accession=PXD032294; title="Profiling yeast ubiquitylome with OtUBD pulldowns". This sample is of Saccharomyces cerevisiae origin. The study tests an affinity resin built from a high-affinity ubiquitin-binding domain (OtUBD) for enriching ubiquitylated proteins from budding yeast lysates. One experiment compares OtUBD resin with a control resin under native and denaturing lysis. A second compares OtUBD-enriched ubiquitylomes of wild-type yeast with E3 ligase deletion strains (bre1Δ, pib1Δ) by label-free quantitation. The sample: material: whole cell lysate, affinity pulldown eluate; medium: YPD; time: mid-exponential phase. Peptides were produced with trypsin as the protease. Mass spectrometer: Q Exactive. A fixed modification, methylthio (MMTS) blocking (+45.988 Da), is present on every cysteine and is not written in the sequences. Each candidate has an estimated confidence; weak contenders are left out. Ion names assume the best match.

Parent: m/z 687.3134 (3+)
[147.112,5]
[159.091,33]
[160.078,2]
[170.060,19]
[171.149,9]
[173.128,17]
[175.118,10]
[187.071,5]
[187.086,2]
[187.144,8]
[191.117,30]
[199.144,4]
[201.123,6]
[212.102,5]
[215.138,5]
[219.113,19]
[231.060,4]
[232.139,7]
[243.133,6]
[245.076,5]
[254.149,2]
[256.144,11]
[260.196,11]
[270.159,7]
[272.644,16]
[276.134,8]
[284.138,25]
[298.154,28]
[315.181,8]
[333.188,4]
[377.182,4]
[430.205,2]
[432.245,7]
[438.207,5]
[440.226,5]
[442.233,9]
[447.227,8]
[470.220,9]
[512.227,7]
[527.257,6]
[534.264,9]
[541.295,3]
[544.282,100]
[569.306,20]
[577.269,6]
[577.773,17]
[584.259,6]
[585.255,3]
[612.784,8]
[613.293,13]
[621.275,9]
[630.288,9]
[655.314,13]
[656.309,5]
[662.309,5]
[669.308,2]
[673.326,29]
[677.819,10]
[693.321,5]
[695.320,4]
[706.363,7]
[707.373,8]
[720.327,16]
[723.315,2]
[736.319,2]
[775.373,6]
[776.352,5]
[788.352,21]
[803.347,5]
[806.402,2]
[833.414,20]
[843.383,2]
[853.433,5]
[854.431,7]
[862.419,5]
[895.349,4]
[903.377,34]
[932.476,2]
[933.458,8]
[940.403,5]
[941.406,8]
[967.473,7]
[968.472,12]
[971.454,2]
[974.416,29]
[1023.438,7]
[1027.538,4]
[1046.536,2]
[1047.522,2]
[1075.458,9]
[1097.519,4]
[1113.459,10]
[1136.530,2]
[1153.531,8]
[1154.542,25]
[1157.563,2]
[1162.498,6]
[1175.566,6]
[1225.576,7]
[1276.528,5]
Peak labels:
| m/z | ion |
|---|---|
| 175.12 | y(1) +R |
| 232.14 | y(2) +G |
| 333.19 | y(3) +T |
| 447.23 | y(4) +N |
| 544.28 | y(5) +P |
| 272.64 | y(5)^2 |
| 673.33 | y(6) +E |
| 788.35 | y(7) +D |
| 903.38 | y(8) +D |
| 974.42 | y(9) +A |
| 1075.46 | y(10) +T |
| 1162.50 | y(11) +S |
| 1276.53 | y(12) +N |
| 315.18 | b(2) +WK |
| 430.21 | y(4)-NH3 |
| 527.26 | y(5)-NH3 |
| 655.31 | y(6)-H2O |
| 298.15 | b(2)-NH3 |
| 470.22 | internal PWW |
| 584.26 | internal PWWN |
| 159.09 | immonium W |
Best candidate: WKPWWNSTADDEPNTGR
Estimated probability: 99%
Modifications: none
Elemental formula: C92H126N26O29
Explained intensity: 39%
Backbone bonds with an ion: 13 of 16
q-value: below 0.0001
Species: Saccharomyces cerevisiae
Neutral mass: 2058.918 Da